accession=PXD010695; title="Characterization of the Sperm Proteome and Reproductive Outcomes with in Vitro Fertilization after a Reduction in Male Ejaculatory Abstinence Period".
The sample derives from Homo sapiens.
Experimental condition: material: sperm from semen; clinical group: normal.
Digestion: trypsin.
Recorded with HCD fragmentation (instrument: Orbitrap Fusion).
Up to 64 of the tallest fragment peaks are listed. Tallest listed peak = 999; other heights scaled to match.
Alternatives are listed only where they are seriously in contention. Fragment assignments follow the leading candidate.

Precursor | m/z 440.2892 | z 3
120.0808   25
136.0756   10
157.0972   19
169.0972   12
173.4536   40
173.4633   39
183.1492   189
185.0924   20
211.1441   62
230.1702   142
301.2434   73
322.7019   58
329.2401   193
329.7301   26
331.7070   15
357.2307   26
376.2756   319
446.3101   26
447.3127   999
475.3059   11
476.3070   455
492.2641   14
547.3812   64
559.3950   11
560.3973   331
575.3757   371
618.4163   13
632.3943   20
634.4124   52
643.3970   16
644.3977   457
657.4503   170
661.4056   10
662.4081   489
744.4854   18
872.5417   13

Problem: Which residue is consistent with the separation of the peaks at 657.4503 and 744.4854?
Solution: The distance between the peaks is 87.0351, which fits the residue mass of serine (S), 87.0320.

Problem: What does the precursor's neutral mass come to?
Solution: Result 1317.846 Da; calc: (m/z − 1.00728) × 3.

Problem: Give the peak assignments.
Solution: 376.2756 is y1; 447.3127 is y2; 560.3973 is y3; 657.4503 is y4; 744.4854 is y5; 329.2401 is b1; 476.3070 is b2; 575.3757 is b3; 662.4081 is b4; 872.5417 is b6; 644.3977 is b4-H2O; 301.2434 is a1; 547.3812 is a3; 634.4124 is a4; 157.0972 is SP-CO internal; 183.1492 is PL-CO internal; 185.0924 is SP internal; 211.1441 is PL internal; 120.0808 is immonium F; 230.1702 is cleaved tag

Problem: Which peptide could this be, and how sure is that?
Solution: [TMT6plex]-VFVSPLAK[TMT6plex] - very strong, 99%

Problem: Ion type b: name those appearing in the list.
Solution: b1, b2, b3, b4 and b6.

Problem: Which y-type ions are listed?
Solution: y1, y2, y3, y4 and y5.

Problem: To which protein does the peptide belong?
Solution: Dihydrolipoyllysine-residue acetyltransferase component of pyruvate dehydrogenase complex, mitochondrial (DLAT, P10515), residues 355 to 362.

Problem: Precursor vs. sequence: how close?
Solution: m/z calculated: 440.2881. Resulting error: +2.4 ppm.